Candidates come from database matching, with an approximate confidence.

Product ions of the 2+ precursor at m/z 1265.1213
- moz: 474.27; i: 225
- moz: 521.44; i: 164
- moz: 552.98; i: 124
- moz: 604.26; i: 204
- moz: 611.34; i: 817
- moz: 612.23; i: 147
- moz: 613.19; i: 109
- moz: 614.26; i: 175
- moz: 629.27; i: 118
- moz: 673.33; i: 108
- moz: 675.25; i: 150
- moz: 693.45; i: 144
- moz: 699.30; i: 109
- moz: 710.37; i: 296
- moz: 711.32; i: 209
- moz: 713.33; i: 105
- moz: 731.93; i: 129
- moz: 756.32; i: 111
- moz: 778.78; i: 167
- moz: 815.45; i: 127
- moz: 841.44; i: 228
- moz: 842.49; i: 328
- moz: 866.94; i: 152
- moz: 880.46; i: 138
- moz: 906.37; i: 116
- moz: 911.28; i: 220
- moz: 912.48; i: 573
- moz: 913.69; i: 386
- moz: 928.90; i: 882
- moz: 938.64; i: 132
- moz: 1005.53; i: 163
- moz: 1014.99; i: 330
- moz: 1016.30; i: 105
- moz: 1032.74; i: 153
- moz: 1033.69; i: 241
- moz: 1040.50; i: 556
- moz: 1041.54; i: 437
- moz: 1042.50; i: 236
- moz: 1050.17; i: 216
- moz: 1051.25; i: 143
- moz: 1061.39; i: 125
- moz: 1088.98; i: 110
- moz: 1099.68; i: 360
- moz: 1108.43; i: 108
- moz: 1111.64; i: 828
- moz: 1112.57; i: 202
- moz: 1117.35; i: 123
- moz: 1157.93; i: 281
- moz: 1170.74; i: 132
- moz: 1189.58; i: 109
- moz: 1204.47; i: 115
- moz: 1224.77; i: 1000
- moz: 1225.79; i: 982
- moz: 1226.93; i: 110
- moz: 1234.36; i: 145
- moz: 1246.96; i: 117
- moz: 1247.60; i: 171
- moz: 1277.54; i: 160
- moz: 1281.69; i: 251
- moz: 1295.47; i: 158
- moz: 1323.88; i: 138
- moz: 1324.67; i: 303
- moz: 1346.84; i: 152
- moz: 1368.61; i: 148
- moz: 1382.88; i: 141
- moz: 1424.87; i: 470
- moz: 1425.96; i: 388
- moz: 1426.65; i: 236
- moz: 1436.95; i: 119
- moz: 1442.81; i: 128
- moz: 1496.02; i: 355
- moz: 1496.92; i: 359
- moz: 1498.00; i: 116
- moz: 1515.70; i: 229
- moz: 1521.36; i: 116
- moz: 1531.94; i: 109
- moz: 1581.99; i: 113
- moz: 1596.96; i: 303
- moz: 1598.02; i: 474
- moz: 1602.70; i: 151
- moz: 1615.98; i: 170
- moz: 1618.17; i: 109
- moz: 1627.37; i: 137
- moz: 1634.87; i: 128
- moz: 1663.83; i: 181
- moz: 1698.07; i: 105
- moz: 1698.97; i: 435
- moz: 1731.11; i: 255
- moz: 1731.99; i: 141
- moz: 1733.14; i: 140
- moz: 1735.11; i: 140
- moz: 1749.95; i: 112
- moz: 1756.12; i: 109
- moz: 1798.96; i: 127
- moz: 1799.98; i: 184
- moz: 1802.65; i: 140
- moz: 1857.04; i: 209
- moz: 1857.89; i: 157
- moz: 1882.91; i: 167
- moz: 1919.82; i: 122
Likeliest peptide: TNDVAGDGTTTATVLAQ(+0.98)AMVHEGLR (confidence 0.70)
Marked peaks: y4 at 474.27, y5 at 611.34, y5 isotope at 612.23, b7 at 673.33, y6-NH3 at 693.45, y6 at 710.37, b8-NH3 at 713.33, y7 at 841.44, y8 at 912.48, y18^2 at 928.90, a11 at 1005.53, y20^2 at 1014.99, b11 at 1033.69, y23^2 at 1157.93, y12 at 1324.67, y14 at 1496.92, y14 isotope at 1498.00, y15 at 1598.02, y16 at 1698.97, y17 at 1799.98, y18 at 1857.04, y18 isotope at 1857.89

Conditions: Source organism: Cutibacterium granulosum DSM 20700. Proteins were subjected to digestion with trypsin. Which instrument and fragmentation? Orbitrap Fusion Lumos and CID. Low-resolution MS/MS; allow 0.5 m/z on fragment masses.